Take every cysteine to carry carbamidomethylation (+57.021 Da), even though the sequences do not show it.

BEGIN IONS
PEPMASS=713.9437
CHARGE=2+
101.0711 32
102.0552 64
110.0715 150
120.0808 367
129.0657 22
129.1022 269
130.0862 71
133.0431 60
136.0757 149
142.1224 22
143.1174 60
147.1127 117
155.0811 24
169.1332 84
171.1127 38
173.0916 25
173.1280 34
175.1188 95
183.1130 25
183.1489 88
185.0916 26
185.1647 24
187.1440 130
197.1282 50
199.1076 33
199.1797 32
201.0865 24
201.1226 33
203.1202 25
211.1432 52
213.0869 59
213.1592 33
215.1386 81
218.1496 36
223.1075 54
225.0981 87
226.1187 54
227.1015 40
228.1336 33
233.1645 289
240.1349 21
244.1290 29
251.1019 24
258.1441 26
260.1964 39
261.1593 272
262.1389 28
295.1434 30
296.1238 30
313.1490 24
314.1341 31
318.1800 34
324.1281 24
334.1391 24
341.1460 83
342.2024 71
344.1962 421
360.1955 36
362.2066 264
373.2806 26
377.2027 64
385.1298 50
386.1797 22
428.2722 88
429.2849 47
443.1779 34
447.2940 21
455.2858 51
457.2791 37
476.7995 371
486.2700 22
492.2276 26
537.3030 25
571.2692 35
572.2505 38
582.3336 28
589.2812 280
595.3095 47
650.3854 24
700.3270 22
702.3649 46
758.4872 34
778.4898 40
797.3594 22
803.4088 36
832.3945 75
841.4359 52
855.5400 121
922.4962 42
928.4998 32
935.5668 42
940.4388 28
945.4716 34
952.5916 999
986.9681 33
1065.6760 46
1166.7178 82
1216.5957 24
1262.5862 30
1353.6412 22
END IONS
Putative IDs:
- FLTIPPTAGILKR 0.50
- FLTIPPTAGIIKR 0.50
Mass alone cannot separate the I and L versions.
Peak assignments (best match):
101.0711  internal AG-CO
120.0808  immonium F
129.0657  internal AG
143.1174  internal GI-CO
155.0811  internal TA-H2O
171.1127  internal GI
173.0916  internal TA
175.1188  y1
183.1489  internal IP-CO
187.1440  internal LT-CO
197.1282  internal LT-H2O
199.1076  internal PT
211.1432  internal IP
215.1386  internal LT
233.1645  a2
261.1593  b2
344.1962  b3-H2O
362.2066  b3
428.2722  y8^2
457.2791  b4-H2O
476.7995  y9^2
537.3030  internal PPTAGI
758.4872  y7
855.5400  y8
935.5668  y9-NH3
952.5916  y9
1065.6760  y10
1166.7178  y11

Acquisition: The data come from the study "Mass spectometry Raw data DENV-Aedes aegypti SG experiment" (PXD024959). Species in the dataset: Aedes aegypti and Dengue virus. The protease used was trypsin.